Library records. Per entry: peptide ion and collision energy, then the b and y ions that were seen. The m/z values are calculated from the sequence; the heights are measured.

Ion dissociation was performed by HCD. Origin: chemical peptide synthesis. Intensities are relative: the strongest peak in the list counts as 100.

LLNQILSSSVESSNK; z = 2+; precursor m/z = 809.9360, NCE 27
147.113 1 y1
227.175 12 b2
261.156 4 y2
341.218 9 b3
348.188 5 y3
435.220 13 y4
469.277 33 b4
564.262 9 y5
582.361 23 b5
639.830 1 y12++
663.331 5 y6
695.445 6 b6
696.852 7 y13++
750.363 11 y7
753.394 1 y14++
837.395 21 y8
924.427 64 y9
1037.511 100 y10
1150.595 34 y11
1278.654 10 y12
1392.697 12 y13

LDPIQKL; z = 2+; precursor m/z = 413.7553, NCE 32
132.102 29 y1
229.118 39 b2
260.197 24 y2
299.700 100 y5++
326.171 4 b3
348.208 4 b6++
357.213 13 y6++
388.255 27 y3
501.340 23 y4
598.392 65 y5
695.409 11 b6
713.419 10 y6

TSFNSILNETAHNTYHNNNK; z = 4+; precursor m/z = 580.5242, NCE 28
147.113 2 y1
189.087 34 b2
261.156 1 y2
375.199 2 y3
438.538 2 y11+++
450.198 1 b4
489.242 6 y4
502.731 2 y8++
519.566 6 y13+++
537.230 6 b5
557.261 21 y14+++
571.260 15 y9++
594.955 10 y15+++
606.779 13 y10++
623.966 11 y16+++
626.300 8 y5
650.314 8 b6
657.303 25 y11++
658.318 5 b12++
661.980 11 y17+++
711.003 12 y18+++
721.824 22 y12++
778.845 71 y13++
789.364 2 y6
835.388 100 y14++
890.411 5 y7
891.930 21 y15++
935.446 34 y16++
992.467 16 y17++
1004.454 7 y8
1141.513 2 y9

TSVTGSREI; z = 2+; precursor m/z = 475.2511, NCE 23
189.087 29 b2
288.155 9 b3
331.677 3 y6++
381.211 17 y7++
389.203 12 b4
409.704 2 b8++
417.246 2 y3
424.727 2 y8++
504.278 6 y4
561.299 47 y5
662.347 100 y6
689.358 2 b7
761.415 44 y7
818.400 2 b8
848.447 7 y8

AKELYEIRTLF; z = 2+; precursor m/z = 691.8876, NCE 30
166.086 10 y1
200.139 59 b2
279.170 3 y2
329.182 43 b3
442.266 20 b4
471.258 2 y7++
502.282 3 b8++
536.319 17 y4
552.806 11 b9++
605.329 8 b5
609.348 24 b10++
649.403 34 y5
656.369 20 y10++
734.372 5 b6
778.446 43 y6
847.456 3 b7
941.509 97 y7
1003.557 3 b8
1054.593 62 y8
1104.605 2 b9
1183.636 100 y9
1217.689 2 b10

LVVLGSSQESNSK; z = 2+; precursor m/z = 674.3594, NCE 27
147.113 1 y1
213.160 81 b2
234.145 2 y2
312.228 56 b3
348.188 3 y3
425.312 6 b4
435.220 7 y4
482.334 3 b5
518.749 10 y10++
564.262 5 y5
568.283 16 y11++
692.321 5 y6
779.353 11 y7
866.385 19 y8
923.406 100 y9
1036.491 52 y10
1135.559 38 y11
1234.627 1 y12